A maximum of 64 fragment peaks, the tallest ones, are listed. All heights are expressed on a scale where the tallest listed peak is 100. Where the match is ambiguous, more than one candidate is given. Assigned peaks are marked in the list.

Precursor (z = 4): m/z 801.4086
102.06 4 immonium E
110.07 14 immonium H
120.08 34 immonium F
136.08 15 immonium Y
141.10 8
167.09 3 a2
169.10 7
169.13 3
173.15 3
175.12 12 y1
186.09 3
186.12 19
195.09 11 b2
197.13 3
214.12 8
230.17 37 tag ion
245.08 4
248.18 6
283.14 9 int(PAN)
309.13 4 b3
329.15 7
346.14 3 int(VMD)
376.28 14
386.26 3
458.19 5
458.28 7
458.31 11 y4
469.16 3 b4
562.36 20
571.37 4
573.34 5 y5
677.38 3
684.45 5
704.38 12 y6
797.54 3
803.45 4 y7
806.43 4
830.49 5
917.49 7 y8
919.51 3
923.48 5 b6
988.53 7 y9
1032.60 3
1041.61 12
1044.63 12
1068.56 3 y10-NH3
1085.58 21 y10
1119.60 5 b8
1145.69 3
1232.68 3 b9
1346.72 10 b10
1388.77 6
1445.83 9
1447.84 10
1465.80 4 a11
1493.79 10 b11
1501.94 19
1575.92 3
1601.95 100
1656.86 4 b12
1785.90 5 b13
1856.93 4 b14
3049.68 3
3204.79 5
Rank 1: GHNC[Carbamidomethyl]PK[TMT6plex]PVLNFYEANFPANVMDVIAR, probability 0.99
Precursor mass error: -0.1 ppm | Intensity explained: 45% | Bond coverage: 19 of 25 | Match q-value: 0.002 | Species: Homo sapiens | Measured neutral mass: 3201.605 Da

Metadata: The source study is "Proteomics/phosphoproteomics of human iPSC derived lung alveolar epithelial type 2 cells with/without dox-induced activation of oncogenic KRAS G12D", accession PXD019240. Origin (species): Homo sapiens. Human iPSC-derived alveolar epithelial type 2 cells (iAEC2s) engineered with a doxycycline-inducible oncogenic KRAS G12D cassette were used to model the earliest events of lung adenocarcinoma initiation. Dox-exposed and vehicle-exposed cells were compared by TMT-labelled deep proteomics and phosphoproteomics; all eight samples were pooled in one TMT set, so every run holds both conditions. Sample details: strain: iPSC line with NKX2-1 GFP and SFTPC tdTomato reporters; material: iPSC-derived alveolar epithelial type 2 cells; genotype: doxycycline-inducible KRAS G12D in AAVS1; extract: whole proteome; tmt mix: doxycycline vs vehicle. Proteins were subjected to digestion with trypsin. The spectra were recorded on Q Exactive HF-X. Multiply charged fragments may be listed at their singly charged m/z, since the data were charge-deconvoluted.